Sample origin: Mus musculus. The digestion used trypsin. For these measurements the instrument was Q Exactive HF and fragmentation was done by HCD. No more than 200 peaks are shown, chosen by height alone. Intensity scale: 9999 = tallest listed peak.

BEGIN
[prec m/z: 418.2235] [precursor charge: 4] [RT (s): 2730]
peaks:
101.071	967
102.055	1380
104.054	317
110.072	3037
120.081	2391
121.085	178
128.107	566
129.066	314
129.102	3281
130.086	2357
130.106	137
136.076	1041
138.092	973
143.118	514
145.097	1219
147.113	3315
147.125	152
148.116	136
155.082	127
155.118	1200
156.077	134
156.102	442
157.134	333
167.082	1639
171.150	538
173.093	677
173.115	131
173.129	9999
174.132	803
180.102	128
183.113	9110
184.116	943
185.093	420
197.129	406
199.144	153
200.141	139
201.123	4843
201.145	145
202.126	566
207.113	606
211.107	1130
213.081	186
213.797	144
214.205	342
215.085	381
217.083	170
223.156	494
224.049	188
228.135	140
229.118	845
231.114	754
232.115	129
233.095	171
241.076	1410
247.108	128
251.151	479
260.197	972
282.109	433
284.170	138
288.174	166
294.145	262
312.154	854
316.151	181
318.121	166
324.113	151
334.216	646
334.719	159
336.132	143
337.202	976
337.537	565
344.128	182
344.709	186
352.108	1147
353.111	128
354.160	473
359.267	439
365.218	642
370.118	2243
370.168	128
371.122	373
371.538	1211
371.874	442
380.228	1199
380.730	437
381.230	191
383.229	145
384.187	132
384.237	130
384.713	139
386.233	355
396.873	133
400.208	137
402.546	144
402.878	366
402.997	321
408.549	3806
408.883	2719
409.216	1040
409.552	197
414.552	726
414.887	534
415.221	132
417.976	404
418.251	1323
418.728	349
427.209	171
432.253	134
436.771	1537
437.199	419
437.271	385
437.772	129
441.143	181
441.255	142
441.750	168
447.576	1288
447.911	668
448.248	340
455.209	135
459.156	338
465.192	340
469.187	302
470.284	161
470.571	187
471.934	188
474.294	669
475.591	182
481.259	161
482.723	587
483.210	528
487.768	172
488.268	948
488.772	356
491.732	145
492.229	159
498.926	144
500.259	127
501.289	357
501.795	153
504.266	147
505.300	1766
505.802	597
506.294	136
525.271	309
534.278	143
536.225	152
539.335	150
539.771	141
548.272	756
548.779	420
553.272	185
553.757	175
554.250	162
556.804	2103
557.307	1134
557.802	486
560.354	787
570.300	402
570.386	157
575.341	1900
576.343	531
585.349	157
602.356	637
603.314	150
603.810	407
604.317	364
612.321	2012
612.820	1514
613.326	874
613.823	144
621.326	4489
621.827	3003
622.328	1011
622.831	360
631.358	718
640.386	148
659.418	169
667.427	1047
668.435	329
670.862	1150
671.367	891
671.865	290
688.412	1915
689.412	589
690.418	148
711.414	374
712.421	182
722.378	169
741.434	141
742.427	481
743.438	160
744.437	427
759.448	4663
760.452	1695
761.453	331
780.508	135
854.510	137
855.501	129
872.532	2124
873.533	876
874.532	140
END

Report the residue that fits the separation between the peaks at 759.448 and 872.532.
The gap is 113.084, which matches leucine or isoleucine (L/I), residue mass 113.084.

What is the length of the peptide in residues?
It has 15 residues.

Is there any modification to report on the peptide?
No modifications to list.

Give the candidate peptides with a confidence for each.
EVTVECHIAGTRNLK
Confidence: 99%
Lower-ranked matches: -

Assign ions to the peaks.
201.123 → a2
759.448 → y7
621.326 → y11++
147.113 → y1
129.102 → y1-H2O
110.072 → imm H
621.827 → y11++ isotope
130.086 → y1-NH3
370.118 → ECH internal
872.532 → y8
556.804 → y10++
612.321 → y11-H2O++
688.412 → y6
505.300 → y9++
760.452 → y7 isotope
436.771 → y8++
612.820 → y11-H2O++ isotope
241.076 → CH internal
102.055 → a1
447.576 → y12+++
371.538 → y10+++
380.228 → y7++
670.862 → y12++
352.108 → ECH-H2O internal
557.307 → y10++ isotope
211.107 → b2-H2O
622.328 → y11++ 2nd isotope
337.202 → y9+++
260.197 → y2
101.071 → AG-CO internal
671.367 → y12++ isotope
873.533 → y8 isotope
613.326 → y11-H2O++ 2nd isotope
312.154 → b3-H2O
229.118 → b2
414.552 → y11+++
447.911 → y12+++ isotope
505.802 → y9++ isotope
689.412 → y6 isotope
202.126 → a2 isotope
337.537 → y9+++ isotope
414.887 → y11+++ isotope
223.156 → HI-CO internal
742.427 → y7-NH3
251.151 → HI internal
354.160 → CHI internal
371.874 → y10+++ isotope
380.730 → y7++ isotope
437.271 → y8++ isotope
371.122 → ECH internal isotope
622.831 → y11++ 3rd isotope
448.248 → y12+++ 2nd isotope
761.453 → y7 2nd isotope
129.066 → AG internal
469.187 → VECH internal
671.865 → y12++ 2nd isotope
381.230 → y7++ 2nd isotope
344.709 → y6++
213.081 → CH-CO internal
481.259 → y13+++
743.438 → y7-NH3 isotope
492.229 → b9++ isotope
690.418 → y6 2nd isotope
491.732 → b9++
613.823 → y11-H2O++ 3rd isotope
741.434 → y7-H2O
228.135 → NL internal
874.532 → y8 2nd isotope
200.141 → NL-CO internal
130.106 → y1-H2O isotope
148.116 → y1 isotope
415.221 → y11+++ 2nd isotope
384.237 → RNL internal
437.772 → y8++ 2nd isotope
855.501 → y8-NH3
353.111 → ECH-H2O internal isotope

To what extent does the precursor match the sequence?
The m/z should be 418.2227 in theory, so the error is +1.9 ppm.

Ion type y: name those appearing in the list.
y1, y2, y6, y7, y8, y9, y10, y11, y12 and y13.

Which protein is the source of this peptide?
Sodium/potassium-transporting ATPase subunit beta-3 (Atp1b3, P97370), residues 244 to 258.